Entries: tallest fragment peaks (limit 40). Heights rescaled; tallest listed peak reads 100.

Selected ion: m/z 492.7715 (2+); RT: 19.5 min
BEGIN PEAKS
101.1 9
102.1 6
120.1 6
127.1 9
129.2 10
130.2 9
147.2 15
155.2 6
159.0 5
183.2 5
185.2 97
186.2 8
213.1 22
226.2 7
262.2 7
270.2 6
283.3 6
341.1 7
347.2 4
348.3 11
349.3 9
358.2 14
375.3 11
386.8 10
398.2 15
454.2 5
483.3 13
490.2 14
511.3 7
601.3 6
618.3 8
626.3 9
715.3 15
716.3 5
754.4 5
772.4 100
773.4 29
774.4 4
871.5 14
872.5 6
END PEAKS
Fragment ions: 129.2 = y1-H2O; 147.2 = y1; 185.2 = a2; 213.1 = b2; 262.2 = y2; 270.2 = b3; 358.2 = y3-NH3 or y6^2+; 375.3 = y3; 386.8 = y7^2+; 490.2 = y4; 601.3 = y5-NH3; 618.3 = y5; 715.3 = y6; 716.3 = y6 iso1; 754.4 = y7-H2O; 772.4 = y7; 773.4 = y7 iso1; 871.5 = y8; 872.5 = y8 iso1
Ranking:
#1 LVGPQDLDK, probability 0.99
Precursor error: -0.3 ppm
Bond coverage: 8 of 8
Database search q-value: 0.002
Source protein: Mesothelin (Msln, Q61468)
Protein's organism: Mus musculus
Observed mass: 983.528 Da
Cleavage: one end was not made by the enzyme
Stretches of unproven order: none

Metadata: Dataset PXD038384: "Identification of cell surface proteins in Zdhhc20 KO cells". The sample was obtained from Mus musculus. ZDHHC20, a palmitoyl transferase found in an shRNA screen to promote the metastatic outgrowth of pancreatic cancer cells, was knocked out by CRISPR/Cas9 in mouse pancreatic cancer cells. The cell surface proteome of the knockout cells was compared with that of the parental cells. Peptides were produced with trypsin as the protease. Fragmentation by HCD; spectra measured on Orbitrap Fusion Lumos. Expect fragment mass errors of up to 0.5 m/z.